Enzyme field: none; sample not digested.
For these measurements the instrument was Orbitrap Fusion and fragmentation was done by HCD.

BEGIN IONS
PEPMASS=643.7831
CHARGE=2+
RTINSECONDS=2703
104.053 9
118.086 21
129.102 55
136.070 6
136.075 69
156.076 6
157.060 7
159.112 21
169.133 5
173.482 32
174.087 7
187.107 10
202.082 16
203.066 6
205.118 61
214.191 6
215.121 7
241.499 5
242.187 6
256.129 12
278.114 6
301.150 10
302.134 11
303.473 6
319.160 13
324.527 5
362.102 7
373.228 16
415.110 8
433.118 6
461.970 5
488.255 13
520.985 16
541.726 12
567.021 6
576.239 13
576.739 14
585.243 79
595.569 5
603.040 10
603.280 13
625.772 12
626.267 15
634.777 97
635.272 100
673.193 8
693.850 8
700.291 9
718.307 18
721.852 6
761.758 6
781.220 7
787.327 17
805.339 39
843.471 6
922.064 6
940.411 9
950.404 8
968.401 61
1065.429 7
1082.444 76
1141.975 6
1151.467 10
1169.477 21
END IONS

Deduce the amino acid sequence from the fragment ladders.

The precursor at m/z 643.7831 with charge 2+ has a neutral mass of 1285.552 Da.

y series, reading in from the C-terminus, initial value water plus a proton (19.018):
y1 118.086: +99.068 = V
y2 205.118: +87.032 = S
y3 319.160: +114.042 = N
End of the y ladder to MH+: 967.40 = a gap, not read here

Take a proton (1.007) as the start and read the b series from the N-terminus:
b2 242.187: +241.180 = a gap consistent with K + L/I
b3 373.228: +131.041 = M
b4 488.255: +115.027 = D
b5 603.280: +115.025 = D
b6 718.307: +115.027 = D
b7 805.339: +87.032 = S
b8 968.401: +163.062 = Y
b9 1082.444: +114.043 = N
b10 1169.477: +87.033 = S
Final b -> MH+ less water: 99.07 = V

These singly charged ions give only part of the sequence: <gap 241.180>MDDDSYNSV.

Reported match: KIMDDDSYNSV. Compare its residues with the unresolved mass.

KI weighs 241.179, for the gap of 241.180.
Whole peptide: calculated 1285.550 Da, measured 1285.552.

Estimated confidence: 99%
Fragment ions: 635.272 -> parent-NH3++ | 634.777 -> parent-H2O++ | 585.243 -> b10++ | 1082.444 -> b9 | 136.075 -> Y immonium | 205.118 -> y2 | 968.401 -> b8 | 805.339 -> b7 | 118.086 -> y1 | 1169.477 -> b10 | 718.307 -> b6 | 787.327 -> b7-H2O | 202.082 -> int NS | 373.228 -> b3 | 576.739 -> b10-H2O++ M+1 | 576.239 -> b10-H2O++ | 319.160 -> y3 | 488.255 -> b4 | 603.280 -> b5 | 541.726 -> b9++ | 302.134 -> y3-NH3 | 301.150 -> y3-H2O | 1151.467 -> b10-H2O | 187.107 -> y2-H2O | 700.291 -> b6-H2O | 104.053 -> M immonium | 940.411 -> a8 | 362.102 -> int MDD | 174.087 -> int NS-CO | 433.118 -> int DDDS | 242.187 -> b2 | 214.191 -> a2 | 278.114 -> int YN | 203.066 -> int DS